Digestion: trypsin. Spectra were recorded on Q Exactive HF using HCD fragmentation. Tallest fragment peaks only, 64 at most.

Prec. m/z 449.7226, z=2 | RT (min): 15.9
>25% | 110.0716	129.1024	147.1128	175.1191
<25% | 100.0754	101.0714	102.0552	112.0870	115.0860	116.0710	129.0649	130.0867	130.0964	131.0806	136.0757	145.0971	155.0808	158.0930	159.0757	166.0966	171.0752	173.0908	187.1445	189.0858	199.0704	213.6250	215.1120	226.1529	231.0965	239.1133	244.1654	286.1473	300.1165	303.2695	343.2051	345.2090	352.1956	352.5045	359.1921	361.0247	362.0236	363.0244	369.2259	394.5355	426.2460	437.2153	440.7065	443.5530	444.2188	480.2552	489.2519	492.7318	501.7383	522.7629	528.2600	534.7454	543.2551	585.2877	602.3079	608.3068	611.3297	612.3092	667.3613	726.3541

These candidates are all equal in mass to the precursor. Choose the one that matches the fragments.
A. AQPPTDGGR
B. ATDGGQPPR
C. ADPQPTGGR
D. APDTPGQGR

Best fit: B

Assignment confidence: very high, 98%
Assigned peaks:
| m/z | ion |
|---|---|
| 101.07 | Q immonium |
| 112.09 | R-NH3 immonium |
| 145.10 | a2 |
| 155.08 | b2-H2O |
| 158.09 | y1-NH3 |
| 173.09 | b2 |
| 175.12 | y1 |
| 352.20 | y3-NH3 |
| 369.23 | y3 |
| 480.26 | y4-NH3 |
| 611.33 | y6 |
| 726.35 | y7 |